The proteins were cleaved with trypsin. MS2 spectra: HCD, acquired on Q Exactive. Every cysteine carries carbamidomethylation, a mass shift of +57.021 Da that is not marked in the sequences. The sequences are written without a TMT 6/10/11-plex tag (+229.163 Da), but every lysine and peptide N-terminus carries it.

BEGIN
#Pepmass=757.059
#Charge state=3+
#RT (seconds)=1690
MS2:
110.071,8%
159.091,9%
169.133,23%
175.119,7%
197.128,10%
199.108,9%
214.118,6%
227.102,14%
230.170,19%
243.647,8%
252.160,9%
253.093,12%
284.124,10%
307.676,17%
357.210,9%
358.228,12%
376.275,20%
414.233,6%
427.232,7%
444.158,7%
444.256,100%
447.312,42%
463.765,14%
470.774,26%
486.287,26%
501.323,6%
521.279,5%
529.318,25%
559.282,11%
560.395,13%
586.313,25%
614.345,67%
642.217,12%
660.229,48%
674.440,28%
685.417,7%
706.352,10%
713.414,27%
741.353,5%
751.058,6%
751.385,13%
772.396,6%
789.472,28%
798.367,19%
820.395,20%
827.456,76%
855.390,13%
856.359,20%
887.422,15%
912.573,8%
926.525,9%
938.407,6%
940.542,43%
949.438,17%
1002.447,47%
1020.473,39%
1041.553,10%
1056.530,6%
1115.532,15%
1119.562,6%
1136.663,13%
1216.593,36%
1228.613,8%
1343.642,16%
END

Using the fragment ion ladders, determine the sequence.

Given a precursor m/z of 757.059 and a charge of 3+, the neutral mass equals 2268.155 Da.

y series, C-terminal residue first, counted from water plus a proton (19.018):
y1 376.275: +357.257 = K(+229.16)
y2 447.312: +71.037 = A
y3 560.395: +113.083 = L/I
y4 674.440: +114.045 = N
y5 789.472: +115.032 = D
y6 926.525: +137.053 = H
y7 1041.553: +115.028 = D
MH+ - last y ion: 1227.61 = a gap (residues unknown)

b ladder (N-terminus first), start = proton (1.007):
b ion 586.313: +585.306 = a gap (residues unknown)
b ion 772.396: +186.083 = W
b ion 887.422: +115.026 = D
b ion 1002.447: +115.025 = D
b ion 1115.532: +113.085 = L/I
b ion 1228.613: +113.081 = L/I
b ion 1343.642: +115.029 = D

The steps fix [585.306 Da]WDDLLDHDNLAK, where a mass stands for residues that they leave open. L = Leu or Ile.

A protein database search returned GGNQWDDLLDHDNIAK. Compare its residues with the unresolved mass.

585.306: (+229.16)-GGNQ, 585.307 by calculation
Total: 2268.154 Da calculated, 2268.155 Da from the precursor.

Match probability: 99%
Ions assigned:
376.275 y1+
447.312 y2+
560.395 y3+
674.440 y4+
789.472 y5+
926.525 y6+
463.765 y6++
1041.553 y7+
521.279 y7++
586.313 b4+
772.396 b5+
887.422 b6+
1002.447 b7+
1115.532 b8+
1228.613 b9+
1343.642 b10+
798.367 b12++
855.390 b13++
751.058 p-H2O+++
751.385 p-NH3+++
110.071 imm. H
159.091 imm. W
230.170 cleaved tag